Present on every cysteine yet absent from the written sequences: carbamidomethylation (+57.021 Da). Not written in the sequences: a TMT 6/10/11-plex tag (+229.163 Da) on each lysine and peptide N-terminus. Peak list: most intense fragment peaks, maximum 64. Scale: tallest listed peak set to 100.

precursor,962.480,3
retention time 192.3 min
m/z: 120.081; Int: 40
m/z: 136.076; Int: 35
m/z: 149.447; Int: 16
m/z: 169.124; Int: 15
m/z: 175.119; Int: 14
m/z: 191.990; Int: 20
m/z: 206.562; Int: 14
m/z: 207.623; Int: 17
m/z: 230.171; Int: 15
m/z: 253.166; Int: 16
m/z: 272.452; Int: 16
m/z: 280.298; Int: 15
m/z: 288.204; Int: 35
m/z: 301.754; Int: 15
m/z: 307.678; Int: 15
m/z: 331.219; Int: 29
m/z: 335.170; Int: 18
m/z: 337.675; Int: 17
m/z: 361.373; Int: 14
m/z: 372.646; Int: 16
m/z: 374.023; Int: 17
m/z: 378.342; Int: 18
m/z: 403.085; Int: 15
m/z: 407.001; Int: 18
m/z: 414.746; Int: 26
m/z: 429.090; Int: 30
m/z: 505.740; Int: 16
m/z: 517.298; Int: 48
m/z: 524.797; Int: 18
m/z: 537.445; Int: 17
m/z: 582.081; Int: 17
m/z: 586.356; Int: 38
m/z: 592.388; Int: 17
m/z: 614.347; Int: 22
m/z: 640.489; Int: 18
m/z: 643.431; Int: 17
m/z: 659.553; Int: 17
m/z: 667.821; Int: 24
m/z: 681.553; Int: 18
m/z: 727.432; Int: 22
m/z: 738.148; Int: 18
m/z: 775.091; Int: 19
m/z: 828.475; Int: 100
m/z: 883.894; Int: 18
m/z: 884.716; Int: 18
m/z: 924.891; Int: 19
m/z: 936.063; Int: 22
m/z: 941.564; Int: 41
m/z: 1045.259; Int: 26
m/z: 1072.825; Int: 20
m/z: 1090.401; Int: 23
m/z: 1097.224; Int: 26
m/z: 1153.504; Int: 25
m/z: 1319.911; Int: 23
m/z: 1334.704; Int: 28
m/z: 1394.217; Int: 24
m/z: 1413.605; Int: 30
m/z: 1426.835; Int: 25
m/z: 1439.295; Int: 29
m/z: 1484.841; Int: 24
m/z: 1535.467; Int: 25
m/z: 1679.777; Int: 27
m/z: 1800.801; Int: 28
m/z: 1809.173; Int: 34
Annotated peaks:
ion	m/z
y1+ +R	175.119
y2+ +L	288.204
y9+	1153.504
b1+ +T	331.219
b2+ +W	517.298
b3+ +P	614.347
b4+ +I	727.432
b5+ +T	828.475
b6+ +L	941.564
a3+	586.356
F immonium	120.081
Y immonium	136.076
intact tag	230.171
Candidates, best first: {"TWPITLFSGAGLGMAYANCQNDLR": 0.90}
Calculated mass: 2884.4203 Da | Explained intensity: 31% | Bond coverage: 9 of 23 | Taxon: Cyprinodon variegatus | Neutral mass: 2884.418 Da | Residues the ladder does not order: F7-A15, Y16-D22

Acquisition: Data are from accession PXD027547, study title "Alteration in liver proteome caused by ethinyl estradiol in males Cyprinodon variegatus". The biological material was derived from Cyprinodon variegatus. Recorded for this sample: run type: fraction series; material: liver; sex: male; TMT mix: 5 ethinyl estradiol 100 ng/L pools and 5 solvent control (DMSO) pools; time: 7 days exposure. Digestion was done with trypsin. Analysis was carried out on LTQ Orbitrap Elite.